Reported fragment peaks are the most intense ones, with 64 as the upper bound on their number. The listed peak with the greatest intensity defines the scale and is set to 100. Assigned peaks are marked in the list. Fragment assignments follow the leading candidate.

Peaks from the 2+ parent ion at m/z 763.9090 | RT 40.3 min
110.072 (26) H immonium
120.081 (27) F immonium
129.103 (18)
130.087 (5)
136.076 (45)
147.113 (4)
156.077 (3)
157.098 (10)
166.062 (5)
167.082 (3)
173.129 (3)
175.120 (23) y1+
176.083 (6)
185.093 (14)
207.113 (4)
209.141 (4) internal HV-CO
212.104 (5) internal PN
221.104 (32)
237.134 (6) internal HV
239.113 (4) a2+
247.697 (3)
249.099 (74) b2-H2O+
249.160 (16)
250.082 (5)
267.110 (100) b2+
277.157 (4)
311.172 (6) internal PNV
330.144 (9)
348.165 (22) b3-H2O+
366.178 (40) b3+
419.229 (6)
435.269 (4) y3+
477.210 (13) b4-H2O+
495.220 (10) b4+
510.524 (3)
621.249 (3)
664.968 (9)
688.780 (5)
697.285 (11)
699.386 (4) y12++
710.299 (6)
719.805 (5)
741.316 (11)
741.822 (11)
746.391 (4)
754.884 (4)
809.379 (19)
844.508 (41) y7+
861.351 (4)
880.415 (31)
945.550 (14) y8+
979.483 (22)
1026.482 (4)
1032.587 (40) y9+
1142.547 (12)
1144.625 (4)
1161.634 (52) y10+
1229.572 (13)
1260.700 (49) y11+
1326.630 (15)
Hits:
1. EHVESTPNVVLFR | 99%
Precursor error: +9.5 ppm
Intensity explained: 59%
Backbone bonds with an ion: 8 of 12
Protein: Protein disulfide-isomerase 2 (pdi2, Q54EN4)
Neutral mass: 1525.803 Da
Order not shown by the fragments: P7-V10, L11-F12

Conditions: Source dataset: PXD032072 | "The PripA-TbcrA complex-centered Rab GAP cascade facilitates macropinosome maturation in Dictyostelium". The sample comes from Dictyostelium discoideum. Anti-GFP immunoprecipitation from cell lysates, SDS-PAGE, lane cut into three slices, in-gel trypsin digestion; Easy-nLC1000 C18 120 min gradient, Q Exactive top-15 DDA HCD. Enzyme: trypsin. The peptide ions were fragmented by HCD; the mass spectrometer was Q Exactive.